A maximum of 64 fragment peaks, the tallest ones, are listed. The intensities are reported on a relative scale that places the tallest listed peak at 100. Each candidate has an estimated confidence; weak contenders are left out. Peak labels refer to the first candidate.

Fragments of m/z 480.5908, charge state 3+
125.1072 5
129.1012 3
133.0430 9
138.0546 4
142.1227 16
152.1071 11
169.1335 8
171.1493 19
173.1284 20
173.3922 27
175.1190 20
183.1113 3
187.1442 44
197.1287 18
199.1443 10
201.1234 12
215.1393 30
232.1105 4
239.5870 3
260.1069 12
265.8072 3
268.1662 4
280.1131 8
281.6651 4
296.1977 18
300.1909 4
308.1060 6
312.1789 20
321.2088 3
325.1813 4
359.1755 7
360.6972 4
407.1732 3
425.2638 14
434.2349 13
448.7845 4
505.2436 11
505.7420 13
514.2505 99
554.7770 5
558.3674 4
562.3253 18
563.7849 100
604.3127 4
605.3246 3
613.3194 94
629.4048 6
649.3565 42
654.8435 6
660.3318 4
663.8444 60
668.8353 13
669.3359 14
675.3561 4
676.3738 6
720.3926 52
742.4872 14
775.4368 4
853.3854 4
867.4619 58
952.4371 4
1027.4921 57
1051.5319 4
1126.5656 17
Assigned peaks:
y1: 175.12
y2: 312.18
y3: 425.26
y4: 562.33
y4²⁺: 281.67
y5: 649.36
y5²⁺: 325.18
y6: 720.39
y6²⁺: 360.70
y7: 867.46
y7²⁺: 434.23
y8: 1027.49
y8²⁺: 514.25
y9: 1126.57
y9²⁺: 563.78
y10²⁺: 613.32
y11²⁺: 663.84
b2: 215.14
y8-H2O²⁺: 505.24
y8-NH3²⁺: 505.74
y9-H2O²⁺: 554.78
y10-H2O²⁺: 604.31
y11-H2O²⁺: 654.84
b2-H2O: 197.13
b3-H2O: 296.20
a2: 187.14
VV-CO internal: 171.15
TV-CO internal: 173.13
VV internal: 199.14
TV internal: 201.12
VC(+57.02)-CO internal: 232.11
VC(+57.02) internal: 260.11
C(+57.02)F-CO internal: 280.11
TVV internal: 300.19
C(+57.02)F internal: 308.11
VVC(+57.02) internal: 359.18
VC(+57.02)F internal: 407.17
imm C(cam): 133.04
Putative IDs:
1. LTVVC(+57.02)FASHLHR - 99%
Molecular formula: C64H102N20O16S
Theoretical neutral mass: 1438.7503 Da
Explained intensity: 84%
Bonds covered: 11 of 11
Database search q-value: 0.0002
Species: Ferrimicrobium acidiphilum
Neutral mass: 1438.751 Da

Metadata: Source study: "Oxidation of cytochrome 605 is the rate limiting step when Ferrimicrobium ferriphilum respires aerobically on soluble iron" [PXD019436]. Sample from Ferrimicrobium acidiphilum DSM 19497. Peptides were produced with trypsin as the protease. The mass spectrometer used was Orbitrap Fusion, with HCD as the fragmentation method.